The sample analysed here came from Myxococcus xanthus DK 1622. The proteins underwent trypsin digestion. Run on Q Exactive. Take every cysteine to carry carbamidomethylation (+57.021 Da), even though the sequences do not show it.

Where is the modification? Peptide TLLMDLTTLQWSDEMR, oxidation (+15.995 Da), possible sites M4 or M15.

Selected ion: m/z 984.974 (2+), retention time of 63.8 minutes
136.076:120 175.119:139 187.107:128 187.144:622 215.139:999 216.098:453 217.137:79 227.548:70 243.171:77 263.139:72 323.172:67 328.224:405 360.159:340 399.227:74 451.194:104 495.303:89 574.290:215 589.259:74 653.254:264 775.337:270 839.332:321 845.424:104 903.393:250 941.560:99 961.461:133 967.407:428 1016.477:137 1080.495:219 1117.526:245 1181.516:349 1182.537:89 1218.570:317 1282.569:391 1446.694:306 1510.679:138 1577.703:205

The modification lies on M15, hence TLLMDLTTLQWSDEM[Oxidation]R. Ion(s) y7 at 967.407, y9 at 1181.516 and y10 at 1282.569: match for M15, no match for M4.

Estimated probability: 0.99
Identified fragments: 175.119 y1, 451.194 y3, 653.254 y5, 839.332 y6, 967.407 y7, 1080.495 y8, 1181.516 y9, 1282.569 y10, 1510.679 y12, 215.139 b2, 328.224 b3, 574.290 b5, 589.259 y5-CH4SO, 775.337 y6-CH4SO, 903.393 y7-CH4SO, 1016.477 y8-CH4SO, 1117.526 y9-CH4SO, 1218.570 y10-CH4SO, 187.144 a2, 360.159 int LMD